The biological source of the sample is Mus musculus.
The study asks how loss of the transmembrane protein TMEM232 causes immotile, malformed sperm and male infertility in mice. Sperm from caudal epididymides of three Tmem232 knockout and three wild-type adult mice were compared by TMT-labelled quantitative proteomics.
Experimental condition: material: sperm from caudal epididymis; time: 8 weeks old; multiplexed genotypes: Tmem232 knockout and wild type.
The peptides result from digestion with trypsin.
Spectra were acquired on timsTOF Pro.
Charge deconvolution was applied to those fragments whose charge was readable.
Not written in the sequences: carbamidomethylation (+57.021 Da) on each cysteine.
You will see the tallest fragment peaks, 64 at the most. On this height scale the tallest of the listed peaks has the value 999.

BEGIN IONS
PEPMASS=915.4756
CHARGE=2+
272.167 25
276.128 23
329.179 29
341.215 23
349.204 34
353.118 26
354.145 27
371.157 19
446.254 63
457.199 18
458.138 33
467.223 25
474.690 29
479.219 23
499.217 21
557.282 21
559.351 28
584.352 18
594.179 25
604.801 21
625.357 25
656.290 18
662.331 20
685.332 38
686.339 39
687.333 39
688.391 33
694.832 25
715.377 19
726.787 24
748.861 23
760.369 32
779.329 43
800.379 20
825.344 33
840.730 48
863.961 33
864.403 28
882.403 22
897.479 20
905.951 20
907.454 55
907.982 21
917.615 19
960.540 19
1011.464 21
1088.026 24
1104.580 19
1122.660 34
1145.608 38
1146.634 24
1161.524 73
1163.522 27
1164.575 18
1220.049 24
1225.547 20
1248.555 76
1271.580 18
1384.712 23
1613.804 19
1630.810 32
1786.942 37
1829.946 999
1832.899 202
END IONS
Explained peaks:
- 349.204: y3 +TTK
- 446.254: y4 +P
- 559.351: y5 +L
- 688.391: y6 +E
- 1145.608: y10
- 1630.810: y14
- 329.179: b3 +KAE
- 557.282: b5 +PM
- 685.332: b6 +Q
- 1384.712: b12
- 1613.804: y14-NH3
- 1011.464: b9-H2O
- 1829.946: p
Candidates: {"KAEPMQWASLELPTTK": 0.90}
PTMs: none | Molecular formula: C82H132N20O25S | Calculated mass: 1828.9393 Da | Matched intensity: 46% | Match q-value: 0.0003 | Taxon: Mus musculus | Observed mass: 1828.937 Da | Residues whose order the peaks leave open: K1-A2, P4-M5, W7-L10, T14-K16